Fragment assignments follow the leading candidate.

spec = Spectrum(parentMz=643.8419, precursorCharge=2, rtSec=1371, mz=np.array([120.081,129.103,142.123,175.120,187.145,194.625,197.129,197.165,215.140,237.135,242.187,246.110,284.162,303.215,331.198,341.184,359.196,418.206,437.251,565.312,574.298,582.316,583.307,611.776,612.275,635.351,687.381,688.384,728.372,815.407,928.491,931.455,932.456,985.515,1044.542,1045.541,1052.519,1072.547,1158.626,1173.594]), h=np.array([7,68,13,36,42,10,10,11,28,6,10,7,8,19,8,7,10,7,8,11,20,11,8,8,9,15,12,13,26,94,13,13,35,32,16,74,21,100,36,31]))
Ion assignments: 175.12 is y_1 +R; 437.25 is y_3 +YV; 565.31 is y_4 +Q; 728.37 is y_5 +Y; 815.41 is y_6 +S; 928.49 is y_7 +I; 985.52 is y_8 +G; 1072.55 is y_9 +S; 1173.59 is y_10 +T; 215.14 is b_2 +IT; 359.20 is b_4 +SG; 197.13 is b_2-H2O; 284.16 is b_3-H2O; 341.18 is b_4-H2O; 187.15 is a_2; 331.20 is a_4; 246.11 is int(TSG)
Proposed sequence: ITSGISYQYVR (99%)
Molecular formula: C58H91N15O18; Mass error: +2.0 ppm; Bonds covered: 9 of 10; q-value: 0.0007; Observed mass: 1285.669 Da; Peptide ends: one end was not made by the enzyme

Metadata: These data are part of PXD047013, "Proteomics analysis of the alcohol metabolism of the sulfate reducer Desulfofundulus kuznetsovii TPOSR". organism=Desulfofundulus sp. TPOSR. Sample details: strain: TPOSR (DSM 110707); genome: GCF_011393055.1; material: cells; treatment: lactate (20 mM) as electron donor; time: mid-exponential phase. The digestion used trypsin. The instrument was Orbitrap Exploris 480, and the fragmentation method was HCD.